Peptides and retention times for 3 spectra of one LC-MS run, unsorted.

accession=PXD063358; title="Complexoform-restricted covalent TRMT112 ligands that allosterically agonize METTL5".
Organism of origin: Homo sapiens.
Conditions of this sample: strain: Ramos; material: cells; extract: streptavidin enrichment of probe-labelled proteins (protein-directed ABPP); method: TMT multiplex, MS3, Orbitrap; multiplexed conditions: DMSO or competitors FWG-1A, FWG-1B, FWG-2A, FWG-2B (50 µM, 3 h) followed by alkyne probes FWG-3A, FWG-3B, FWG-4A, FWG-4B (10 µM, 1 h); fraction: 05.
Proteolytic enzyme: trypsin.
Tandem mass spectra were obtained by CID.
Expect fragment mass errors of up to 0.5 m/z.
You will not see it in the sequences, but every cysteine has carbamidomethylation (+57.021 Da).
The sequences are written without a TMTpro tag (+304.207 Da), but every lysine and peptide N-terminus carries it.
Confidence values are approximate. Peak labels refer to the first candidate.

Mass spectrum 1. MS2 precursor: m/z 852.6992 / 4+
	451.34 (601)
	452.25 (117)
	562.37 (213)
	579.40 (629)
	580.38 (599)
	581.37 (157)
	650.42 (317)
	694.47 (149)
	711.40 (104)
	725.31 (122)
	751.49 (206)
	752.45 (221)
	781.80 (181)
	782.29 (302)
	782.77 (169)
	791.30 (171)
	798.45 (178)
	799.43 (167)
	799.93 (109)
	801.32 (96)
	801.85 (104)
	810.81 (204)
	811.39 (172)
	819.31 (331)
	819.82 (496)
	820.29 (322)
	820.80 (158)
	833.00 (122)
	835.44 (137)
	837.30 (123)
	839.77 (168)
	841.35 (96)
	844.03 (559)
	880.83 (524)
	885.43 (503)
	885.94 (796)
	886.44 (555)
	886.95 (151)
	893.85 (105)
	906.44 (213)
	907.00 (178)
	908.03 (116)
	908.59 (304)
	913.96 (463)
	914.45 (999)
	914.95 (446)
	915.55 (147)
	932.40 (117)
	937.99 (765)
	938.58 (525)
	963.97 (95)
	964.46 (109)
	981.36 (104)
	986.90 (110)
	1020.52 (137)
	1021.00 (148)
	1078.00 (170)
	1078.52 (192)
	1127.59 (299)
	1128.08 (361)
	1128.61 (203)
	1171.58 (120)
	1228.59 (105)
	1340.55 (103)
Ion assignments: 451.34 = y1+ +K, 579.40 = y2+ +Q, 650.42 = y3+ +A, 751.49 = y4+ +T, 694.47 = b11++, 799.93 = b13++ +PI, 964.46 = b16++ +DVD, 1021.00 = b17++ +L, 1078.52 = b18++ +D, 1127.59 = b19++ +V, 1171.58 = b20++ +S, 1228.59 = b21++ +N, 562.37 = y2-NH3+, 835.44 = y5-NH3+, 906.44 = b15++ or y14++, 452.25 = y1+ iso1
Interpretation: ASPEAASTPRDPIDVDLDVSNTTTAQK (prob. 99%)
Recorded at 76.0 min

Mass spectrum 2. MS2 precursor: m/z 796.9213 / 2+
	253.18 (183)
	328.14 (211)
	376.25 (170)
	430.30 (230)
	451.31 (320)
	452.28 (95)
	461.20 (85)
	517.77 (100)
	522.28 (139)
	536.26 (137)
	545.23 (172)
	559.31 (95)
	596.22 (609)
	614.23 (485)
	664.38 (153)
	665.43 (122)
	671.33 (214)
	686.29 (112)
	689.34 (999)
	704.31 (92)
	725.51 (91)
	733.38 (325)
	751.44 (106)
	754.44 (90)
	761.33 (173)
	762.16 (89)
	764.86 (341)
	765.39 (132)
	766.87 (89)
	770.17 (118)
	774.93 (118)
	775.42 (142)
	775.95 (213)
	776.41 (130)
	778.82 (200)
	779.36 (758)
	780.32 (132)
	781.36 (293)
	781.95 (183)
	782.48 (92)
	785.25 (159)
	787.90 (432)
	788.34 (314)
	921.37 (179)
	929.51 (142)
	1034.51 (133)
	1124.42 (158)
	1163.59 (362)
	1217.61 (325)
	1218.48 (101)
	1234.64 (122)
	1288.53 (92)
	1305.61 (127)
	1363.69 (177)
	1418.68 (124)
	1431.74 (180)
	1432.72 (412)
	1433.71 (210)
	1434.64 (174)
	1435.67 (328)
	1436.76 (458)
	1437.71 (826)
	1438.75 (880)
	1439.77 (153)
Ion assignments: 430.30 = y4+, 559.31 = y5+ +E, 929.51 = y8+ +EQI, 1217.61 = y10+ +CQ, 376.25 = b1+ +A, 536.26 = b2+ +C, 664.38 = b3+ +Q, 921.37 = b5+ +EQ, 1034.51 = b6+ +I, 1163.59 = b7+ +E, 1234.64 = b8+ +A, 1305.61 = b9+ +A, 1418.68 = b10+ +L, 775.42 = b4-H2O+, 1288.53 = b9-NH3+, 765.39 = a4+, 787.90 = precursor-H2O++, 1218.48 = y10+ iso1
Interpretation: ACQEQIEAALR (prob. 99%)
Recorded at 50.0 min

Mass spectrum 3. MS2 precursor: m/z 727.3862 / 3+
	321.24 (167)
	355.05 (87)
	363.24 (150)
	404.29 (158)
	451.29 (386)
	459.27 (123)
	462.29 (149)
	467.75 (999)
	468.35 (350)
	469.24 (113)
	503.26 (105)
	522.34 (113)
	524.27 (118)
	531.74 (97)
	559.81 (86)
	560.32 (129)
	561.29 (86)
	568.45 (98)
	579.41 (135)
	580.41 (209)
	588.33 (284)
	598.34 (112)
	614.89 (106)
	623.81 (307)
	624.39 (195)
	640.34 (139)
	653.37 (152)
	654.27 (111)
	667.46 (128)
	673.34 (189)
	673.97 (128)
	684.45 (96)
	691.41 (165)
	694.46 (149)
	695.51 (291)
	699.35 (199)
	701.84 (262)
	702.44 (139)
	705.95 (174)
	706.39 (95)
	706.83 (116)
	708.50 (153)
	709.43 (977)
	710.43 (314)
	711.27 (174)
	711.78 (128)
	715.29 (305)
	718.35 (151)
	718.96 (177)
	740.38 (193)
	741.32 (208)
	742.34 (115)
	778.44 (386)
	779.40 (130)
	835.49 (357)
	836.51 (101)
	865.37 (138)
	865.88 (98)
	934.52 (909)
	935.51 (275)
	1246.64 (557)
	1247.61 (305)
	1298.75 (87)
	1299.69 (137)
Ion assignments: 451.29 = y1+ +K, 580.41 = y2+ +E, 708.50 = y3+ +Q, 934.52 = y5+ +PE, 467.75 = y5++, 503.26 = y6++ +A, 673.34 = y10++, 701.84 = y11++ +G, 404.29 = b1+ +V, 778.44 = b5+, 835.49 = b6+ +G, 559.81 = b9++ +PGE, 588.33 = b10++ +G, 1246.64 = b11+ +A, 623.81 = b11++, 865.37 = b15++, 691.41 = y3-NH3+, 579.41 = b10-H2O++, 614.89 = b11-H2O++, 779.40 = b5+ iso1, 836.51 = b6+ iso1, 935.51 = y5+ iso1, 1247.61 = b11+ iso1
Interpretation: VGPGYGPGEGAPEQEK (prob. 99%)
Recorded at 44.3 min